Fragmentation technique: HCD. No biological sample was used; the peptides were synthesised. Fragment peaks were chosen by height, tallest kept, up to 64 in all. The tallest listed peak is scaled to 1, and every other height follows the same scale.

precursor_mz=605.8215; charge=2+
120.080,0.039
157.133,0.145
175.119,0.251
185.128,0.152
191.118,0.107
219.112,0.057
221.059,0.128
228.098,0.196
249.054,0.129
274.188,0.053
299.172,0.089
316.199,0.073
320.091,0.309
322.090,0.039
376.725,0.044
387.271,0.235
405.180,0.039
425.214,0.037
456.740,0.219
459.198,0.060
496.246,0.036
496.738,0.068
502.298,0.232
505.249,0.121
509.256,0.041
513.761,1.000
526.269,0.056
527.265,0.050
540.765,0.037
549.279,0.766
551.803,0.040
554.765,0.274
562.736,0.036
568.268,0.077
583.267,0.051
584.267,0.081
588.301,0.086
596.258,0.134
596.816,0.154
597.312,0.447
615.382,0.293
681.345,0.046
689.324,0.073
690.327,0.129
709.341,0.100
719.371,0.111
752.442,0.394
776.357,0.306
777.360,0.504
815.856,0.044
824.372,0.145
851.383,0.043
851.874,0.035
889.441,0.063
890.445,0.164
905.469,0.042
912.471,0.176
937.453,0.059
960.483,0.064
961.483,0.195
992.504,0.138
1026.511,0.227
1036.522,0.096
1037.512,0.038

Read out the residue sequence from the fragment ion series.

Precursor m/z 605.8215 at 2+ works out to 1209.628 Da neutral mass.

y-ion ladder, read starting at the C-terminus, from H2O plus a proton (19.018):
y1 175.119: +156.101 = R
y2 274.188: +99.069 = V
y3 387.271: +113.083 = L/I
y4 502.298: +115.027 = D
y5 615.382: +113.084 = L/I
y6 752.442: +137.060 = H
y7 912.471: +160.029 = C(+57.02)
y8 1026.511: +114.040 = N
Final y -> MH+: 184.12 = a gap, perhaps A + L/I

b series, read from the N-terminus, beginning at a proton (1.007):
b2 185.128: +184.121 = a gap, perhaps A + L/I
b3 299.172: +114.044 = N
b4 459.198: +160.026 = C(+57.02)
b5 596.258: +137.060 = H
b6 709.341: +113.083 = L/I
b7 824.372: +115.031 = D
b8 937.453: +113.081 = L/I
b9 1036.522: +99.069 = V
The whole peptide (MH+ - H2O) lies 156.10 above the last b ion, matching R

Together the steps give <gap 184.121>NC[Carbamidomethyl]HLDLVR, with each open stretch written as its mass. I and L are not distinguished.

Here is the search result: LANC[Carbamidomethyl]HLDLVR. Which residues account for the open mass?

LA weighs 184.121, for the gap of 184.121.
Total: 1209.629 Da calculated, 1209.628 Da from the precursor.

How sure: firm
Identified fragments: 157.133 = a2, 175.119 = y1, 185.128 = b2, 274.188 = y2, 299.172 = b3, 376.725 = y6 2+, 387.271 = y3, 456.740 = y7 2+, 459.198 = b4, 502.298 = y4, 505.249 = y8-NH3 2+, 513.761 = y8 2+, 540.765 = y9-NH3 2+, 549.279 = y9 2+, 568.268 = a5, 596.258 = b5, 596.816 = precursor-H2O 2+, 597.312 = precursor-NH3 2+, 615.382 = y5, 681.345 = a6, 709.341 = b6, 752.442 = y6, 824.372 = b7, 912.471 = y7, 937.453 = b8, 1026.511 = y8, 1036.522 = b9